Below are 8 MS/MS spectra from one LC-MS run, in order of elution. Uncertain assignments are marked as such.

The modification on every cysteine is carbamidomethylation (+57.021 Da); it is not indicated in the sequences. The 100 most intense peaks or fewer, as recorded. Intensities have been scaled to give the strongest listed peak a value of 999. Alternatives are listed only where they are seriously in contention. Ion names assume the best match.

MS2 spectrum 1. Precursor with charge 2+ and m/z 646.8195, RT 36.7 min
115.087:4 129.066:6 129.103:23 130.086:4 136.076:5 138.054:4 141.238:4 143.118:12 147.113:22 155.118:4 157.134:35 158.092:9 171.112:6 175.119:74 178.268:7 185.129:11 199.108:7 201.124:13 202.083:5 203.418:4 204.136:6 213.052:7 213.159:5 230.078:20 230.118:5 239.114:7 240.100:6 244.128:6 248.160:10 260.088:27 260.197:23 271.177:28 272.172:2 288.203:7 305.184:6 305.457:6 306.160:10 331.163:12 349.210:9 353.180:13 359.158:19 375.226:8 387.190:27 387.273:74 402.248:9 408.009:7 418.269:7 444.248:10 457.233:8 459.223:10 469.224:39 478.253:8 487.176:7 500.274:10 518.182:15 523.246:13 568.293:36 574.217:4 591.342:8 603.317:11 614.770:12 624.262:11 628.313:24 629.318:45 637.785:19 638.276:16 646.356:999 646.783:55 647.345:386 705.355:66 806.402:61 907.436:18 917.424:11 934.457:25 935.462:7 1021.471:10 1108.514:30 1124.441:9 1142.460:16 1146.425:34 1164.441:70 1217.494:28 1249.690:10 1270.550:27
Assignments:
mz,ion
157.134,a2
1108.514,y10
129.103,y1-18
147.113,y1
907.436,y8
185.129,b2
1021.471,y9
248.160,y2
349.210,y3
478.253,y4
591.342,y5
130.086,y1-17
ID: AISNSNDLETTK - fairly high, 90%
Matched intensity: 7%; Residues the ladder does not order: A1-I2, S5-D7
Further peaks fit a co-eluting peptide: DNEQTHVYMR/2 at m/z 646.79, with y1 175.119, b2 230.078, y2 306.160, y3 469.224, b4 487.176, y4 568.293, y5 705.355, y6 806.402, y7 934.457

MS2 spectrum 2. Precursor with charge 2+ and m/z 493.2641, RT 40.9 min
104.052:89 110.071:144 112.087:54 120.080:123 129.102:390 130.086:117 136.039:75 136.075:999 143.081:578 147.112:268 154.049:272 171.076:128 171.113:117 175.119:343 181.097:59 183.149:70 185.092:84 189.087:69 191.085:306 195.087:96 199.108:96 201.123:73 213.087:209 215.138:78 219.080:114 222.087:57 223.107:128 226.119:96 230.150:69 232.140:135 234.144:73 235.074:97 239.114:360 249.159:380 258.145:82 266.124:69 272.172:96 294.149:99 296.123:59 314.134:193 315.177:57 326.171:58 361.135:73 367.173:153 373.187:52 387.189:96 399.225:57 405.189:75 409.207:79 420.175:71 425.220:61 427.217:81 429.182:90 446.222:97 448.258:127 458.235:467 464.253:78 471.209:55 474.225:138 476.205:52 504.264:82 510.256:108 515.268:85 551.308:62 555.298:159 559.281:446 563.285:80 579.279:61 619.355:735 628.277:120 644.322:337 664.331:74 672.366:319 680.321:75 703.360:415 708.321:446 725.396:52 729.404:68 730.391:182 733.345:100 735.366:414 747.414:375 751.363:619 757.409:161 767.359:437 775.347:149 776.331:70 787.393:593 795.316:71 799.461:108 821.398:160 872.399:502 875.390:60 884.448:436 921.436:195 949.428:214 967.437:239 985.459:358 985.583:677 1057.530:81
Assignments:
mz,ion
619.355,y5
747.414,y6
239.114,b2
175.119,y1
730.391,y6-17
367.173,b3
110.071,Imm-H
120.080,Imm-F
729.404,y6-18
112.087,Imm-R-17
ID: THQPIFSR - medium, 80%
Further peaks fit a co-eluting peptide: TPDITPEGR/2 at m/z 493.25, with b2 199.108, y2 232.140, b3 314.134, b4 427.217, y4 458.235, y5 559.281, y6 672.366, y7 787.393, y8 884.448

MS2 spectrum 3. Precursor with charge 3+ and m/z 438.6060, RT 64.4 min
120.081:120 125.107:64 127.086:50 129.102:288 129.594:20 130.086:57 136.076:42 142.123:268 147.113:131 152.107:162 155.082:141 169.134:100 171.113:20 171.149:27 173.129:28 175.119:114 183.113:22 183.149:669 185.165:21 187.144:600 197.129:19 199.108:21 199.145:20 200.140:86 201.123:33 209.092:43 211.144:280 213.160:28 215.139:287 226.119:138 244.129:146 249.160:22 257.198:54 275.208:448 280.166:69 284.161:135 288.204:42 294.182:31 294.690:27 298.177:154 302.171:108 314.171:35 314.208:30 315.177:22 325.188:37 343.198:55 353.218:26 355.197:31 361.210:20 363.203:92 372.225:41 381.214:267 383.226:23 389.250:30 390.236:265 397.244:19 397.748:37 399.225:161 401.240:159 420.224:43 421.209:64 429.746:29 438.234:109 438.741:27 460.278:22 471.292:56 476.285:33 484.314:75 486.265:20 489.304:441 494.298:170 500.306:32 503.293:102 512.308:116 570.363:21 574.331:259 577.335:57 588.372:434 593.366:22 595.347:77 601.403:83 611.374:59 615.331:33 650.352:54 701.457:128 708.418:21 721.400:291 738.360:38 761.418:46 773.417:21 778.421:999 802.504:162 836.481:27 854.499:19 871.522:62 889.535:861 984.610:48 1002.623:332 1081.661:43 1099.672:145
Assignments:
mz,ion
889.535,y8
183.149,int(PL-28)
187.144,a2
275.208,y2
489.304,y4
588.372,y5
1002.623,y9
129.102,y1-18
215.139,b2
211.144,int(PL)
390.236,y3
494.298,b5-18
802.504,y7
399.225,int(TPLS)
401.240,int(STIV)
298.177,int(PLS)
244.129,int(DK)
1099.672,y10
284.161,int(LST-18)
147.113,y1
701.457,y6
512.308,b5
302.171,int(LST)
595.347,b6-18
484.314,a5
280.166,int(PLS-18)
871.522,y8-18
611.374,int(PLSTIV)
130.086,y1-17
471.292,y4-18
343.198,int(VDK)
257.198,y2-18
984.610,y9-18
1081.661,y10-18
372.225,y3-18
314.171,int(VVD)
201.123,int(LS)
294.182,b3-18
314.208,int(TIV)
173.129,int(LS-28)
213.160,int(IV)
171.149,int(VV-28)
294.690,y5^2
183.113,int(LS-18)
185.165,int(IV-28)
199.108,int(TP)
570.363,y5-18
129.594,y2-17^2
171.113,int(TP-28)
199.145,int(VV)
197.129,b2-18
ID: LTPLSTIVVDKK - high, 99%
Matched intensity: 63%; Residues the ladder does not order: L1-T2

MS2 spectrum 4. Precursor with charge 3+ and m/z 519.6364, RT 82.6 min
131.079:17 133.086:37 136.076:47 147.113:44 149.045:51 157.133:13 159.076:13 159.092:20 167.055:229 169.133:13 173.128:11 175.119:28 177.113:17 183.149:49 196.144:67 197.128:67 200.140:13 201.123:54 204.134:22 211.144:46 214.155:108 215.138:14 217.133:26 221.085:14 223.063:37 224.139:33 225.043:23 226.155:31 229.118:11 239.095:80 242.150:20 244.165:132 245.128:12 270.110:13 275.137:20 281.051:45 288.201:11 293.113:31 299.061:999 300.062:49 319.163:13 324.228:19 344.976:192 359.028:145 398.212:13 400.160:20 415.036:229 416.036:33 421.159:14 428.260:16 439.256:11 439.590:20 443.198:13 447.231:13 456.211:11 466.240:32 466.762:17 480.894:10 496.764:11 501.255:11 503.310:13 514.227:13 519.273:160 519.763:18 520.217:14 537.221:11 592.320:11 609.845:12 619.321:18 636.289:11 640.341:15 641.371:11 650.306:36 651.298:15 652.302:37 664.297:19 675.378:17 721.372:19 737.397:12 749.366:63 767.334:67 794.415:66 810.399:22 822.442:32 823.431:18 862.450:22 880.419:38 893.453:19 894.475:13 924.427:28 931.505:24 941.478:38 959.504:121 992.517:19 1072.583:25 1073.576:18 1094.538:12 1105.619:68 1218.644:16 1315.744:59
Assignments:
mz,ion
244.165,y2
214.155,a2
1105.619,y9
1315.744,y11
147.113,y1
224.139,b2-18
226.155,y2-18
242.150,b2
893.453,y7
992.517,y8
447.231,y7^2
609.845,y10^2
496.764,y8^2
641.371,y5
592.320,b10-17^2
ID: QIPIIVHDFHIPK - fairly high, 90%
Matched intensity: 13%; Protein match: NADH dehydrogenase [ubiquinone] 1 alpha subcomplex subunit 6 (g.12955, A0A1B6EMT6); Position in protein: 40-52; Residues the ladder does not order: Q1-I2, H7-D8, F9-I11

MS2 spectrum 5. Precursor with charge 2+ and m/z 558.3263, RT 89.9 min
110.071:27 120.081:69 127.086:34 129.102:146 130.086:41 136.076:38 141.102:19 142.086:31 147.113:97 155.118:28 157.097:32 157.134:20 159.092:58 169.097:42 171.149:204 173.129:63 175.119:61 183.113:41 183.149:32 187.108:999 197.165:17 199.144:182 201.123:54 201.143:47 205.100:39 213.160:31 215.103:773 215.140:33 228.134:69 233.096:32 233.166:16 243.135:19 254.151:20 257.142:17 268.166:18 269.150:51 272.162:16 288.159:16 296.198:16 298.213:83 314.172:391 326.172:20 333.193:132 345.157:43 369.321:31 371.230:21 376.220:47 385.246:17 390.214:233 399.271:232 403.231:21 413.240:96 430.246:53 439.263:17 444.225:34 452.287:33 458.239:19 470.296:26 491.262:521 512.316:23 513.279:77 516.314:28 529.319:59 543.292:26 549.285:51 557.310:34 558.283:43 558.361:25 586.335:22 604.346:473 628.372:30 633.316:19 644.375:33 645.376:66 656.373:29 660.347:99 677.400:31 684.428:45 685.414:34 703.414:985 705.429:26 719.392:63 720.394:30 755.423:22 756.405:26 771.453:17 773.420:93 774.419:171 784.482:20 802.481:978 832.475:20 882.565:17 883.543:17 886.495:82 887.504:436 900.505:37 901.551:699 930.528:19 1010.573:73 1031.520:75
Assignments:
mz,ion
187.108,a2
703.414,y6
802.481,y7
215.103,b2
901.551,y8
491.262,y4
604.346,y5
314.172,b3
390.214,y3
171.149,int(VV-28)
199.144,int(VV)
129.102,y1-18
333.193,y2
147.113,y1
413.240,b4
298.213,int(VVV)
159.092,Imm-W
345.157,int(TGW)
130.086,y1-17
215.140,int(IT)
213.160,int(VI)
586.335,y5-18
371.230,int(VITG)
254.151,int(ITG-18)
458.239,int(ITGW)
883.543,y8-18
385.246,a4
272.162,int(ITG)
ID: DVVVVITGWK - high, 99%
Matched intensity: 68%; Residues the ladder does not order: D1-V2
Further peaks fit a co-eluting peptide: NILEQLVER/2 at m/z 557.32, with y1 175.119, b2 228.134, y3 403.231, y4 516.314, y5 644.375, y6 773.420, y7 886.495

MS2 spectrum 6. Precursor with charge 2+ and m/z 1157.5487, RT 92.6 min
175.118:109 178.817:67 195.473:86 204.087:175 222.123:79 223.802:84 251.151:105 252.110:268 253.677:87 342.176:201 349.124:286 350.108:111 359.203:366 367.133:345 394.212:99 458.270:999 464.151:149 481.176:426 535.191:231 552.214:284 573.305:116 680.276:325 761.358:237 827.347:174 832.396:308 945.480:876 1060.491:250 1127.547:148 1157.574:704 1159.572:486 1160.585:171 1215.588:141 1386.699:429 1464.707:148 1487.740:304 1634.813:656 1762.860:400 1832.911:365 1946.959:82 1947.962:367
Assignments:
mz,ion
458.270,y4
945.480,y9
1634.813,y15
1159.572,y11
1386.699,y13
481.176,b4
1762.860,y16
1947.962,y18
359.203,y3
367.133,b3
680.276,b6
832.396,y8
1487.740,y14
349.124,b3-18
552.214,b5
252.110,int(NH)
761.358,y7
535.191,b5-17
342.176,y3-17
827.347,b7
1160.585,y11+i
464.151,b4-17
350.108,b3-17
175.118,y1
ID: DNHNAQFTNIVDIAGMDVPSR - high, 99%
Matched intensity: 76%; Protein match: NADH dehydrogenase [ubiquinone] iron-sulfur protein 3, mitochondrial (g.18776, A0A1B6ERE2); Position in protein: 106-126; Residues the ladder does not order: D1-H3, N9-I10, V11-D12, G15-D17, P19-S20

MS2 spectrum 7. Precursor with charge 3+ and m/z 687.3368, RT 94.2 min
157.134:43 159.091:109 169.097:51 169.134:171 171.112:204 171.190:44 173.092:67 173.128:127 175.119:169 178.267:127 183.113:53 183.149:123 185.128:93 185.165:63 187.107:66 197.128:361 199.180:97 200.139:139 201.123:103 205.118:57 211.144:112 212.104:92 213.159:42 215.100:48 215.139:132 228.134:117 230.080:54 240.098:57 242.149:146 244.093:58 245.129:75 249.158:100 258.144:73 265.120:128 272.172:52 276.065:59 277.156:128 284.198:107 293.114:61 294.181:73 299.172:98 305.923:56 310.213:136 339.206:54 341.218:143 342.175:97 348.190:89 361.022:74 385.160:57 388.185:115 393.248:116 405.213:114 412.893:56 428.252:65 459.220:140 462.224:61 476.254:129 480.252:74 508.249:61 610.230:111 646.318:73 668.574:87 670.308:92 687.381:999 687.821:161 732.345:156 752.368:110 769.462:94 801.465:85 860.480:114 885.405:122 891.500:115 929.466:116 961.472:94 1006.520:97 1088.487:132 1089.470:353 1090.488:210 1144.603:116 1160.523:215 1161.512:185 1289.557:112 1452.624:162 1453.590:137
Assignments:
mz,ion
1089.470,y8
1160.523,y9
171.112,b2
1452.624,y11
732.345,y5
277.156,y2-17
1289.557,y10
159.091,Imm-W
299.172,b3
294.181,y2
ID: GIQPVIYEAPMEHDWFK - high, 99%
Matched intensity: 16%; Protein match: Pyruvate kinase C-terminal domain-containing protein (g.25097, A0A1B6ENR2); Position in protein: 76-92; Residues the ladder does not order: G1-I2, P4-I6, P10-E12, H13-W15, F16-K17

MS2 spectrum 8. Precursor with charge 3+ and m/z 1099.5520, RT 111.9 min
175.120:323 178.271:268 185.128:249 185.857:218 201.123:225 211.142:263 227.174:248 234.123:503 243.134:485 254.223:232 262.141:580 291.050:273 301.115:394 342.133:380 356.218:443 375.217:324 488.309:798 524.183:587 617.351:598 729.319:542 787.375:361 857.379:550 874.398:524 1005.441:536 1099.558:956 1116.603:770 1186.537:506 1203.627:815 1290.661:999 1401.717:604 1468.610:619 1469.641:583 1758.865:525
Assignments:
mz,ion
1290.661,y12
1203.627,y11
488.309,y4
1116.603,y10
1468.610,b13
1401.717,y13-17
617.351,y5
262.141,y2
857.379,b8-17
729.319,b7-17
1005.441,b9
874.398,b8
234.123,a2
243.134,int(EI)
356.218,int(EII)
375.217,y3
185.128,int(AL)
227.174,int(LI)
ID: NFGNEALQMYNDAIALIQSSGSEIIELIDK - fairly high, 90%
Matched intensity: 63%; Protein match: MICOS complex subunit MIC60 (g.36590, A0A1B6F2J6); Position in protein: 203-232; Residues the ladder does not order: N1-Q8, Y10-A13, I14-Q18, G21-I25, D29-K30

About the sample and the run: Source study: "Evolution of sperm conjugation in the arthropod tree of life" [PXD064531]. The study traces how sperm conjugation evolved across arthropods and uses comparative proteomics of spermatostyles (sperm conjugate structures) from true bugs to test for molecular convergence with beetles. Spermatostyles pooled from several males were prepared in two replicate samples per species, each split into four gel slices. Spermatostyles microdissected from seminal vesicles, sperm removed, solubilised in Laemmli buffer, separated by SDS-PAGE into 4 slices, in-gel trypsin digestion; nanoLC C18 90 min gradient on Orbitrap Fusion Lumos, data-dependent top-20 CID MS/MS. Sample conditions: organism: Cuerna striata; material: spermatostyles (pooled from several males); extract: SDS-PAGE gel slice, in-gel tryptic digest; fraction: gel slice 2. The proteins had been digested by trypsin. Spectra were acquired on Orbitrap Fusion Lumos.